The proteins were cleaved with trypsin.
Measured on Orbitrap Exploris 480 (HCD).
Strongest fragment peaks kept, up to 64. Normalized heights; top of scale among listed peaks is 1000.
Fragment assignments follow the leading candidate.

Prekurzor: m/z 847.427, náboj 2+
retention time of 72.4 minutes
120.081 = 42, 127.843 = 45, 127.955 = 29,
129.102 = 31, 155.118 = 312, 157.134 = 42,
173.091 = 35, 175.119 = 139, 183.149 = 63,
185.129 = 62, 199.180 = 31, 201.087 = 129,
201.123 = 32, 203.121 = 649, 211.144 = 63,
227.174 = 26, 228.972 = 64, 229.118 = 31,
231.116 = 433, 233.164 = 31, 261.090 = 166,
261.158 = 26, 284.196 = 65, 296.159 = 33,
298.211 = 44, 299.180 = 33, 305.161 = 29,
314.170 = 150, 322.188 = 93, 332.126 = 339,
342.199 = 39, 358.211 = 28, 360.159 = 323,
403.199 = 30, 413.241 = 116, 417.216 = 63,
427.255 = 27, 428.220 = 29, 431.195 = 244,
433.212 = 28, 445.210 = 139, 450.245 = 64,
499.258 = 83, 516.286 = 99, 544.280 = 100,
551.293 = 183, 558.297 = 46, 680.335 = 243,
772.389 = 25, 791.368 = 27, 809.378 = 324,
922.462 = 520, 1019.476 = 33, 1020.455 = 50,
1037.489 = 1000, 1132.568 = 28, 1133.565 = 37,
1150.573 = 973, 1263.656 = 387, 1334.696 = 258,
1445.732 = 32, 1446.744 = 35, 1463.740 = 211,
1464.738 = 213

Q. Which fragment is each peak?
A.
175.119  y1+ +R
322.188  y2+ +F
450.245  y3+ +Q
551.293  y4+ +T
680.335  y5+ +E
809.378  y6+ +E
922.462  y7+ +L
1037.489  y8+ +D
1150.573  y9+ +L
1263.656  y10+ +L
1334.696  y11+ +A
1463.740  y12+ +E
231.116  b2+ +VM
360.159  b3+ +E
431.195  b4+ +A
544.280  b5+ +L
772.389  b7+ +LD
305.161  y2-NH3+
791.368  y6-H2O+
1019.476  y8-H2O+
1020.455  y8-NH3+
1132.568  y9-H2O+
1445.732  y12-H2O+
203.121  a2+
403.199  a4+
516.286  a5+
157.134  internal AL-CO
173.091  internal EA-CO
185.129  internal AL
199.180  internal LL-CO
201.087  internal EA
201.123  internal LD-CO
227.174  internal LL
229.118  internal LD
261.090  internal ME
296.159  internal EAL-H2O
298.211  internal ALL
314.170  internal EAL
332.126  internal MEA
342.199  internal LLD
413.241  internal ALLD
427.255  internal EALL
445.210  internal MEAL
120.081  imm(F)
1133.565  y9-H2O+ isotope
1446.744  y12-H2O+ isotope
1464.738  y12+ isotope

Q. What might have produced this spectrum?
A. VMEALLDLEETQFR, probability 0.99